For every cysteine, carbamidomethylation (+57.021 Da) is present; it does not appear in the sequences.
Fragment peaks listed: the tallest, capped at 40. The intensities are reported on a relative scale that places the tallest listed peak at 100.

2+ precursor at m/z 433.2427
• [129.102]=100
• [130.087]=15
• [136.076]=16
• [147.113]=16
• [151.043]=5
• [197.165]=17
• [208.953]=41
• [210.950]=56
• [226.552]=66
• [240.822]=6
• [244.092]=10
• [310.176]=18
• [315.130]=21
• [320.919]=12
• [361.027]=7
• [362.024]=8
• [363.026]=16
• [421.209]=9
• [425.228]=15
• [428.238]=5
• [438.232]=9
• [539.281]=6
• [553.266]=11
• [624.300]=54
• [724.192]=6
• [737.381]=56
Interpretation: KLADQYK
Conf.: 99%
PTMs: none
Error: +0.4 ppm
Matched intensity: 55%
Bond coverage: 6 of 6
From protein: Carbohydrate ABC transporter substrate-binding protein, CUT1 family (SAMN02745226_01831, A0A1M7TCI3)
Location: 38-44
Measured neutral mass: 864.471 Da
Fragment ions: [(129.102, "y1-H2O"), (130.087, "y1-NH3"), (136.076, "imm(Y)"), (147.113, "y1"), (310.176, "y2"), (315.130, "int. ADQ"), (421.209, "y3-NH3"), (438.232, "y3"), (539.281, "b5-NH3"), (553.266, "y4"), (624.300, "y5"), (737.381, "y6")]

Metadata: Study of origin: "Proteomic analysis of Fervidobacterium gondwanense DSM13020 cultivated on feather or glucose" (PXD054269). The sample was sourced from Fervidobacterium gondwanense DSM 13020. Conditions of this sample: strain: DSM 13020; genome: CP126501. The protease used was trypsin. The instrument in this experiment was Orbitrap Exploris 480.